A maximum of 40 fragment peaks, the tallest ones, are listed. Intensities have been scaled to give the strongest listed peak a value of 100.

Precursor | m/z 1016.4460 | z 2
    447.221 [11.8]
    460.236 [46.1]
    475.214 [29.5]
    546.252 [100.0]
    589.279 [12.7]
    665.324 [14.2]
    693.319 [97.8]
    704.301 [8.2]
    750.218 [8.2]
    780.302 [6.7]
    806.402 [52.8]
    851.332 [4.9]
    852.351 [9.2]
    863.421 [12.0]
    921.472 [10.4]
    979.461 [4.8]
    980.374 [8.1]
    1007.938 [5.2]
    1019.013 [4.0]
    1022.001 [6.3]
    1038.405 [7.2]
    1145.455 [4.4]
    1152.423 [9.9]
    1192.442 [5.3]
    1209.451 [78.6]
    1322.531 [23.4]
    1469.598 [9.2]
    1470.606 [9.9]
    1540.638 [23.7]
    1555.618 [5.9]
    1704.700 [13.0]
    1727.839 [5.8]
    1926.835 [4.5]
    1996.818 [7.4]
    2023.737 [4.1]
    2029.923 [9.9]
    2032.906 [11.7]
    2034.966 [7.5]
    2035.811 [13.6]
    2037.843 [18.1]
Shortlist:
#1 QTVYAFLGDGEM[+15.9949]DEPESK	0.99
Mods: oxidation on M12 | Molecular formula: C87H130N20O34S | Mass error: -0.2 ppm | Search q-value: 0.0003 | From protein: Pyruvate dehydrogenase E1 component (aceE, P0AFG9) | Order taken from the database: Q1-V3, D9-G10, P15-K18
Matched peaks: 546.252 -> b5-17; 693.319 -> b6-17; 1209.451 -> y11; 806.402 -> b7-17; 460.236 -> y4; 475.214 -> b4-17; 1540.638 -> y14; 1322.531 -> y12; 589.279 -> y5; 863.421 -> b8-17; 1152.423 -> y10; 1470.606 -> y13 13C; 852.351 -> y15^2; 1469.598 -> y13; 704.301 -> y6; 980.374 -> y8; 1555.618 -> b14-17; 1007.938 -> parent-17^2; 851.332 -> y7; 1145.455 -> y11-64

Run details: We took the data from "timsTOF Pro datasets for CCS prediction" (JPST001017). The sample was prepared from Escherichia coli. Sample details: run type: fraction series; extract: tryptic digest, SCX StageTip fractionation; fraction: SCX fraction 1. The peptides result from digestion with trypsin. Acquisition was done on timsTOF Pro.